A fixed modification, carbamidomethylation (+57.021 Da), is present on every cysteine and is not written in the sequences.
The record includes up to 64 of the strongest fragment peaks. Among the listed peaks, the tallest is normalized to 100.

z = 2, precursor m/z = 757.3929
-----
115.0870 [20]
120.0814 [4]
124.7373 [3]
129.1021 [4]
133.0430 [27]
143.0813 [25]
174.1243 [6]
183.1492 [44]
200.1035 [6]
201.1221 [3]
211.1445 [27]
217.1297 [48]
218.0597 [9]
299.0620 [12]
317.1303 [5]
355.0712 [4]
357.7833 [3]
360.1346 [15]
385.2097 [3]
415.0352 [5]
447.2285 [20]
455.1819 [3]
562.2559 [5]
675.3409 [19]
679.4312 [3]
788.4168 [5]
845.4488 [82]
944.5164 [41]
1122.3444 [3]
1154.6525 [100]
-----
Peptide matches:
1) [+43.0058]-VGCPIVGIIDSGGAR	strong, 85%
PTMs: carbamylation on the N-terminus; Formula: C63H108N20O21S; Monoisotopic mass: 1512.7719 Da; Explained intensity: 81%; Organism: Nitrososphaera viennensis; Order not fixed by the main ion series: P4-I5, S11-R15
Fragment ions:
-----
115.0870 [20] a1
120.0814 [4] none
124.7373 [3] none
129.1021 [4] none
133.0430 [27] imm C(cam)
143.0813 [25] b1
174.1243 [6] none
183.1492 [44] internal-PI-CO
200.1035 [6] b2
201.1221 [3] none
211.1445 [27] internal-PI
217.1297 [48] none
218.0597 [9] internal-GC
299.0620 [12] none
317.1303 [5] none
355.0712 [4] none
357.7833 [3] none
360.1346 [15] b3
385.2097 [3] none
415.0352 [5] none
447.2285 [20] y5
455.1819 [3] none
562.2559 [5] y6
675.3409 [19] y7
679.4312 [3] none
788.4168 [5] y8
845.4488 [82] y9
944.5164 [41] y10
1122.3444 [3] none
1154.6525 [100] y12
-----

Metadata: The biological material was derived from Nitrososphaera viennensis EN76. Recorded for this sample: strain: EN76; material: cells; treatment: copper limitation (TETA chelator); time: 13 days; extract: TRIzol protein extract. The peptides come from proteins digested with trypsin. Acquisition instrument: Q Exactive Plus. Fragment m/z values are singly charged equivalents where a charge could be assigned, and as recorded otherwise.